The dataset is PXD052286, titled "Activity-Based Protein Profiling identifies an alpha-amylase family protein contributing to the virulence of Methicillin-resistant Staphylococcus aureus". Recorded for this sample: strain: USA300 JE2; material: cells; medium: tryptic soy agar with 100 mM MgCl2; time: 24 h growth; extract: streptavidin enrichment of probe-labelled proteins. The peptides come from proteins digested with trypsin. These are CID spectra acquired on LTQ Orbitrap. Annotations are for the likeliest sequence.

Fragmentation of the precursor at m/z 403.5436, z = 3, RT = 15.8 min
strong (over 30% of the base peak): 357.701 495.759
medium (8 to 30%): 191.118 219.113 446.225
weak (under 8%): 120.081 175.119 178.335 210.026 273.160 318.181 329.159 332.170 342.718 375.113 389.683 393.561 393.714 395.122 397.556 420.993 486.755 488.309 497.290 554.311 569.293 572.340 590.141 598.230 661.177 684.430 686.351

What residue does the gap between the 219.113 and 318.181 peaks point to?
The peaks are 99.068 apart, matching valine (V) with residue mass 99.068.

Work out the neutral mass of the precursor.
From (m/z − 1.00728) × 3 we get 1207.609 Da.

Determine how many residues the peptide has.
Length: 11 residues.

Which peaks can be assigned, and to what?
y6 2+ 332.170
y7 2+ 389.683
y8 2+ 446.225
y9 2+ 495.759
y10 2+ 569.293
b2 219.113
b3 318.181
y9-H2O 2+ 486.755
a2 191.118
F immonium 120.081

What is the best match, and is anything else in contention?
AFVIDKDESGK
ID confidence: 99%

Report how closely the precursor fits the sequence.
Using the theoretical m/z of 403.5434, one obtains an error of +0.4 ppm.

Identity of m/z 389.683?
m/z 389.683 corresponds to y7 2+, i.e. the last 7 residues (DKDESGK), charge 2+.

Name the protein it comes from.
Quinone oxidoreductase (AS572_09500, A0AAP8CPF2), residues 21 to 31 (shared; other genes: 9).

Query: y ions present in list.
y6, y7, y8, y9 and y10.